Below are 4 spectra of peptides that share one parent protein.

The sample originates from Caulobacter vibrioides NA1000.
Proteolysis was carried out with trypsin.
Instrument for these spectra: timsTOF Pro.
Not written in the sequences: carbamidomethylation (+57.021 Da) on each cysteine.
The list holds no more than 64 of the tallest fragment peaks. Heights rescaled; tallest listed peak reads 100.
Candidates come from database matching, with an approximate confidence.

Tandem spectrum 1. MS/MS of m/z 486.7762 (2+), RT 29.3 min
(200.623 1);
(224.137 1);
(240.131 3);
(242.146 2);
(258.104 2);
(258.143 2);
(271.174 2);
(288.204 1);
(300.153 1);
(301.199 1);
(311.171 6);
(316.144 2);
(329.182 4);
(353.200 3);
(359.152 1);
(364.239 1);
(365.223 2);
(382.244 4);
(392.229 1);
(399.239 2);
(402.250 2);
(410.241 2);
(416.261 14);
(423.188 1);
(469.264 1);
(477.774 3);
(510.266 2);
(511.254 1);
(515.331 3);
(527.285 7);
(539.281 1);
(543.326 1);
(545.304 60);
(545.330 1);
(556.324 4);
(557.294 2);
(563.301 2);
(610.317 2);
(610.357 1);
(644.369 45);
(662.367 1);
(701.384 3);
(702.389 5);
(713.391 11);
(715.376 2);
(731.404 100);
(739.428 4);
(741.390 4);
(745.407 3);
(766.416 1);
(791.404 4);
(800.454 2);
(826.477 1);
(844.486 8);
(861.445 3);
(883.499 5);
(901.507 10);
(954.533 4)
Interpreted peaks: 288.20 y2 +LR, 416.26 y3 +Q, 545.30 y4 +E, 644.37 y5 +V, 731.40 y6 +S, 844.49 y7 +L, 901.51 y8 +G, 242.15 b3 +AGL, 329.18 b4 +S, 557.29 b6 +VE, 271.17 y2-NH3, 399.24 y3-NH3, 527.29 y4-H2O, 713.39 y6-H2O, 826.48 y7-H2O, 883.50 y8-H2O, 224.14 b3-H2O, 311.17 b4-H2O, 410.24 b5-H2O, 539.28 b6-H2O, 477.77 parent-H2O(2+), 258.14 GLS internal
Putative peptide: AGLSVEQLR
Estimated probability: 99%

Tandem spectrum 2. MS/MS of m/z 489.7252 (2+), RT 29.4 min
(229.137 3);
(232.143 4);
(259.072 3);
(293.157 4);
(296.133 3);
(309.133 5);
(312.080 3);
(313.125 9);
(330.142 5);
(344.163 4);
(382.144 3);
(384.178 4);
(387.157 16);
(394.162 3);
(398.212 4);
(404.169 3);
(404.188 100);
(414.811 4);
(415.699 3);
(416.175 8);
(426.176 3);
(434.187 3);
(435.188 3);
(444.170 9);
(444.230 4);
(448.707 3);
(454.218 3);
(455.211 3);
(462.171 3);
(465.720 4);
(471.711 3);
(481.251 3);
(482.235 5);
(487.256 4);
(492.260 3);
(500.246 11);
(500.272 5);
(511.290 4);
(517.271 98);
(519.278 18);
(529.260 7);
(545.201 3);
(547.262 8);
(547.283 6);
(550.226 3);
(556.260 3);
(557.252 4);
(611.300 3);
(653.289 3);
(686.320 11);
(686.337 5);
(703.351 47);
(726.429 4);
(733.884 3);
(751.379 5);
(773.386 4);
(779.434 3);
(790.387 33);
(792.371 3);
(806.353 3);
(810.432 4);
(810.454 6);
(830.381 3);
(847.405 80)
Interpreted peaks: 404.19 y4, 517.27 y5 +L, 703.35 y6 +W, 790.39 y7 +S, 847.41 y8 +G, 330.14 y3-NH3, 500.25 y5-NH3, 686.32 y6-NH3, 830.38 y8-NH3, 444.17 b4-H2O, 557.25 b5-H2O
Putative peptide: MGSWLGGDR
Estimated probability: 99%

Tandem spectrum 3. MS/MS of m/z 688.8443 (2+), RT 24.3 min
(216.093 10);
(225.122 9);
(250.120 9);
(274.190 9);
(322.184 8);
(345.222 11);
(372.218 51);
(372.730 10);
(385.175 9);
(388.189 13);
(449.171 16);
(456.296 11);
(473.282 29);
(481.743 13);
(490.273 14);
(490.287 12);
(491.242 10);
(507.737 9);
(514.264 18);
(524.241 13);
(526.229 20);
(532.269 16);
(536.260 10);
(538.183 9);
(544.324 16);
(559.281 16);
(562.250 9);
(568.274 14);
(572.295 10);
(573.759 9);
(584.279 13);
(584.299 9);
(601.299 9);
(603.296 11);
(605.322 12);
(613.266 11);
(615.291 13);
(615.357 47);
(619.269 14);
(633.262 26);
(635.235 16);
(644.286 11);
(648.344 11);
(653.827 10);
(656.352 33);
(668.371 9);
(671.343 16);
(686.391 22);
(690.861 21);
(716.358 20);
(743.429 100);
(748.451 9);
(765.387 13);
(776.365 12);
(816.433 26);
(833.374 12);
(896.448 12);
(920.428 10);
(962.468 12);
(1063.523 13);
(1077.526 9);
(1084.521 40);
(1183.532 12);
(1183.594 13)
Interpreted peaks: 274.19 y2 +VR, 345.22 y3 +A, 473.28 y4 +Q, 544.32 y5 +A, 615.36 y6 +A, 686.39 y7 +A, 962.47 y9 +M(ox)E, 481.74 y9(2+), 1063.52 y10 +T, 532.27 y10(2+), 562.25 b5, 833.37 b8 +EAA, 225.12 b2-H2O, 449.17 ATM(ox)E internal
Putative peptide: ELATM(ox)EAAAQAVR
Estimated probability: 99%

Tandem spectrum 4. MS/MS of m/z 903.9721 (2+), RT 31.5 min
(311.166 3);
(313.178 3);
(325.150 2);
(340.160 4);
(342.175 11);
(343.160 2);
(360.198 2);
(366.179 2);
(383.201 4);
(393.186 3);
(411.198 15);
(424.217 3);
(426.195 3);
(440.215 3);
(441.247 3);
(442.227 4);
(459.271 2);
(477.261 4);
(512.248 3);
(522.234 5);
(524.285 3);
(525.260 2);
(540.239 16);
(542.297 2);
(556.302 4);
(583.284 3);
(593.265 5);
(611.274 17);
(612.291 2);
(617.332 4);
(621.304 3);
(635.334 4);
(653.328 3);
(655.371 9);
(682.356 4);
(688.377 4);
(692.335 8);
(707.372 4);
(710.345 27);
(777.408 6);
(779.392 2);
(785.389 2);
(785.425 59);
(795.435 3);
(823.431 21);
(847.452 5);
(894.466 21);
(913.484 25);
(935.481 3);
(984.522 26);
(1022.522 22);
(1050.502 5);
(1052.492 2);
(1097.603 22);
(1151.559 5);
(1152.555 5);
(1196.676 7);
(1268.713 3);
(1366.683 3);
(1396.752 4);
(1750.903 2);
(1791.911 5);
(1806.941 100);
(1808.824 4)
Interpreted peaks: 360.20 y3 +QGR, 459.27 y4 +V, 617.33 y6 +GT, 688.38 y7 +A, 785.43 y8 +P, 913.48 y9 +Q, 984.52 y10 +A, 1097.60 y11 +L, 1196.68 y12 +V, 1396.75 y14 +EA, 340.16 b5, 411.20 b6 +A, 540.24 b7 +E, 611.27 b8 +A, 710.35 b9 +V, 823.43 b10 +L, 894.47 b11 +A, 1022.52 b12 +Q, 542.30 y5-H2O, 393.19 b6-H2O, 522.23 b7-H2O, 593.27 b8-H2O, 692.34 b9-H2O, 383.20 a6, 512.25 a7, 583.28 a8, 795.44 a10, 1806.94 parent, 343.16 AAEA internal, 440.22 PAAEA internal
Putative peptide: GGGPAAEAVLAQPAGTVQGR
Estimated probability: 99%
Likely also present: VNGAVTITDSAAASATTAGK [z=2] - 342.18 b4, 441.25 b5, 635.33 y7, 655.37 b7, 777.41 y9, 935.48 y11, 1050.50 y12, 1151.56 y13

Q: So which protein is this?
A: Phosphoenolpyruvate carboxylase (ppc, Q9A871).

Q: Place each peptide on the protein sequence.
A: MGSWLGGDR (252-260), ELATMEAAAQAVR (473-485), GGGPAAEAVLAQPAGTVQGR (620-639), AGLSVEQLR (773-781).

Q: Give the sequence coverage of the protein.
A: 6%, that is 51 of 909 residues.